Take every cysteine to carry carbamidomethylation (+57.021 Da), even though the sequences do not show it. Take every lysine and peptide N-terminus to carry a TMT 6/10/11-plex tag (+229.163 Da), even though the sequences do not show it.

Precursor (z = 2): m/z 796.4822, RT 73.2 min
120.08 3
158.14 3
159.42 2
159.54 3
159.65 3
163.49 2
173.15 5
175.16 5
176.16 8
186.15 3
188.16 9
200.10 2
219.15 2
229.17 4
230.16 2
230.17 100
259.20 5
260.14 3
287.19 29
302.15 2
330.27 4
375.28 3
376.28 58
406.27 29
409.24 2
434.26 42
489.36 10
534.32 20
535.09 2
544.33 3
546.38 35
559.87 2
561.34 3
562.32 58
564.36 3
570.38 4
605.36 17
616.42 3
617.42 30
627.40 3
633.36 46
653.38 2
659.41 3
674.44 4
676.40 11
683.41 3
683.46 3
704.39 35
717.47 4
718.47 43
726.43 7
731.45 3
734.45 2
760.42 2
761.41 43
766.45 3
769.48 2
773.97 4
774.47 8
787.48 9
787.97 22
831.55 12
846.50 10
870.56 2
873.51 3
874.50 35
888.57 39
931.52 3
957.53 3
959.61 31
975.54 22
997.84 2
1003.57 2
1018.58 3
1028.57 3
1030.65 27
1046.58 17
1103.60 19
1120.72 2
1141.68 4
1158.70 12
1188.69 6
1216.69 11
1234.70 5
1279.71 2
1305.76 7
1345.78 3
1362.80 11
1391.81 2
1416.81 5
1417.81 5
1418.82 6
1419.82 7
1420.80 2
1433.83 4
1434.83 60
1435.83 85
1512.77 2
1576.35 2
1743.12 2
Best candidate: GFQAAGITAGLK
P(correct): 0.99
Alternatives: -
Formula: C67[13C]8H124N16[15N]2O19
Precursor mass error: -0.0 ppm
Intensity explained: 73%
Bond coverage: 11 of 11
Precursor neutral mass: 1590.950 Da
Order not shown by the fragments: none
Labelled peaks:
imm. F 120.08
int. QA 200.10
tag ion 230.17
a1 259.20
b1 287.19
y1 376.28
a2 406.27
b2 434.26
y2 489.36
a3 534.32
y3 546.38
b3 562.32
a4 605.36
y4 617.42
b4 633.36
y11 2+ 653.38
a5 676.40
b5 704.39
y5 718.47
b6 761.41
p-H2O 2+ 787.48
p-NH3 2+ 787.97
y6 831.55
a7 846.50
y7-H2O 870.56
b7 874.50
y7 888.57
b8-H2O 957.53
y8 959.61
b8 975.54
a9 1018.58
b9-H2O 1028.57
y9 1030.65
b9 1046.58
b10 1103.60
y10-NH3 1141.68
y10 1158.70
a11 1188.69
b11 1216.69
y11 1305.76

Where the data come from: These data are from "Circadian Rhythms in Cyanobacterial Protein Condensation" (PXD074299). Organism of origin: Synechococcus elongatus PCC 7942 = FACHB-805. The sample: strain: PCC 7942; time: dusk; extract: soluble supernatant fraction. Proteins were cut into peptides with trypsin. Data were collected with HCD fragmentation on Orbitrap Fusion Lumos.